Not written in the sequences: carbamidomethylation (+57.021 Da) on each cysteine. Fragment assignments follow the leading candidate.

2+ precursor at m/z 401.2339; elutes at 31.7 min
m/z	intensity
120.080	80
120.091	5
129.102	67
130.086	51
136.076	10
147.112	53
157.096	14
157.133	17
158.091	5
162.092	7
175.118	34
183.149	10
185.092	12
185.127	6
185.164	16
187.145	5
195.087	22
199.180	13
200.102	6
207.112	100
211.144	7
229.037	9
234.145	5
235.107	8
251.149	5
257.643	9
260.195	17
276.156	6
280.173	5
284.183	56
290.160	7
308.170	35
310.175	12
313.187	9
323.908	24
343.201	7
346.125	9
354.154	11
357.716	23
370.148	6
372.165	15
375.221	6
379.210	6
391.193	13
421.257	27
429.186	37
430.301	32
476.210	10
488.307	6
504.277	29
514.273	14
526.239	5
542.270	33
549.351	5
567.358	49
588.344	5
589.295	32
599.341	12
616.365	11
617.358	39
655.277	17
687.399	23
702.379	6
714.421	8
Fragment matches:
imm(F) 120.080
y1-H2O 129.102
y1-NH3 130.086
y1 147.112
internal HG 195.087
a2 207.112
b2 235.107
y2 260.195
y5++ 284.183
internal HGI 308.170
b3-H2O 354.154
y6++ 357.716
b3 372.165
internal HGIL 421.257
b4 429.186
y4 430.301
a5 514.273
b5 542.270
y5 567.358
y6 714.421
Best match: SFHGILK (prob. 0.99)
Molecular formula: C38H60N10O9; Intensity explained: 59%; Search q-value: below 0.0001; Protein: PH and SEC7 domain-containing protein 1 (PSD, A5PKW4); Position in protein: 785-791; Observed mass: 800.453 Da

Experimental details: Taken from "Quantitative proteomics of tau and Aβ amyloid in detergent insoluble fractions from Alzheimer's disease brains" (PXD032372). Sample origin: Homo sapiens. The peptides come from proteins digested with trypsin. The peptide ions were fragmented by HCD; the mass spectrometer was Orbitrap Eclipse.